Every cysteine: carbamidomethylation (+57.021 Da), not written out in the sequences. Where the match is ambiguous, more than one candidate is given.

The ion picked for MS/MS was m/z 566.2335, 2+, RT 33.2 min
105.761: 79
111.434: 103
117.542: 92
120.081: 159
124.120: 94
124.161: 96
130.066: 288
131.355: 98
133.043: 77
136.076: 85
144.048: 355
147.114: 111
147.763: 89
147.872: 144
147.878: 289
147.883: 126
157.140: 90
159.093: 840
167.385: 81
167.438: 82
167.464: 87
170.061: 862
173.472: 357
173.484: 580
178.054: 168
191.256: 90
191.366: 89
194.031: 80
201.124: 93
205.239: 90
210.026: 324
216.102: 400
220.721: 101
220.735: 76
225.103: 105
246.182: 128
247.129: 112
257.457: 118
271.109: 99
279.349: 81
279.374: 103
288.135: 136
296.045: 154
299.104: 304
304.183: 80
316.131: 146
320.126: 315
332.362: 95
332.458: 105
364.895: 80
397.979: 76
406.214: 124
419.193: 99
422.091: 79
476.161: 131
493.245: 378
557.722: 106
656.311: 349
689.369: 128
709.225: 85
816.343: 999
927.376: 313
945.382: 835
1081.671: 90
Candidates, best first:
#1 WECYSCVK [0.99]
Modifications: only the fixed ones
Chemical formula: C49H70N12O15S2
Calculated mass: 1130.4525 Da
Bonds covered: 7 of 7
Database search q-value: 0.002
From protein: Adenylylsulphate reductase, beta subunit (aprB, Q72DT3)
Protein positions: 48-55
Precursor neutral mass: 1130.452 Da
Cleavage: one end was not made by the enzyme
Residues whose order the peaks leave open: none
Identified fragments: 147.114 (y1) | 246.182 (y2) | 406.214 (y3) | 493.245 (y4) | 247.129 (y4^2+) | 656.311 (y5) | 816.343 (y6) | 945.382 (y7) | 316.131 (b2) | 476.161 (b3) | 927.376 (y7-H2O) | 288.135 (a2) | 557.722 (precursor-NH3^2+) | 133.043 (C(cam) immonium) | 136.076 (Y immonium) | 159.093 (W immonium)

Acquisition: Organism of origin: Nitratidesulfovibrio vulgaris str. Hildenborough. The sample: strain: Hildenborough DSM 644; material: whole cell pellet; treatment: no sulfamethoxazole; dose: 0 µM; medium: hydrogen, acetate, sulfate; time: day 31, late stationary phase; extract: tryptic digest of crude extract. Protease for the digest: trypsin. The mass spectrometer used was Orbitrap Fusion, with HCD as the fragmentation method.